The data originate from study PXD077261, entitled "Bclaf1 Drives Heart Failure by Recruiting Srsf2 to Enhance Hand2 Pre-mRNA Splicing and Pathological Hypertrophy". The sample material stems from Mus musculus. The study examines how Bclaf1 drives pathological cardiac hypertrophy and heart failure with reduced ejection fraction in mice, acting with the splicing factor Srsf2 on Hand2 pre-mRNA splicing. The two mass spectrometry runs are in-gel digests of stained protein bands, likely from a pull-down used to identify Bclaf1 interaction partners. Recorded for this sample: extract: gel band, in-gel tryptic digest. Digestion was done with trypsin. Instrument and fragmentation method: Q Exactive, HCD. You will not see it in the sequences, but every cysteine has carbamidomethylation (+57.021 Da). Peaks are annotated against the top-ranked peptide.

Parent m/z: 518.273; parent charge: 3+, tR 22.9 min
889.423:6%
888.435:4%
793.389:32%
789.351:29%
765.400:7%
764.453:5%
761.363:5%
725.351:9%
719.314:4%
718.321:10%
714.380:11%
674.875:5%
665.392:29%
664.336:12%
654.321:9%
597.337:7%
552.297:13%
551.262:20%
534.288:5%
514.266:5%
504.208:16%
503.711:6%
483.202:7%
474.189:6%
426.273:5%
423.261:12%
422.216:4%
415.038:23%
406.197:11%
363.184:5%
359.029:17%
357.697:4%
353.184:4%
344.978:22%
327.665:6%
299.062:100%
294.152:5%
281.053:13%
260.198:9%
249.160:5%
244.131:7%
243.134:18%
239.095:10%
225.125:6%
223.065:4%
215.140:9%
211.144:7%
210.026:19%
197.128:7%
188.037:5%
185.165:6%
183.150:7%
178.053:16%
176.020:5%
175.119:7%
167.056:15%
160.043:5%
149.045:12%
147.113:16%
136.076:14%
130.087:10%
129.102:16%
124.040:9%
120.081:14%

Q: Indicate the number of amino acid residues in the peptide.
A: It contains 13 residues.

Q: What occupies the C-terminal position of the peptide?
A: Lysine, symbol K.

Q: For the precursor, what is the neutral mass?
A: 1551.797 Da [(m/z − 1.00728) × 3].

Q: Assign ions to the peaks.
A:
- y1+ +K, 147.113
- y2+ +L, 260.198
- y3+ +Y, 423.261
- y4+ +E, 552.297
- y5+ +L, 665.392
- y6+ +V, 764.453
- y11++, 674.875
- b6+, 718.321
- b7+ +A, 789.351
- b8+ +V, 888.435
- y1-H2O+, 129.102
- y1-NH3+, 130.087
- y4-H2O+, 534.288
- b6-CH4SO+, 654.321
- a7+, 761.363
- LEY internal, 406.197
- LRED internal, 514.266
- Y immonium, 136.076

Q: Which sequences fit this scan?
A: {"GM[Oxidation]LREDAVLEYLK": "firm, 99%"}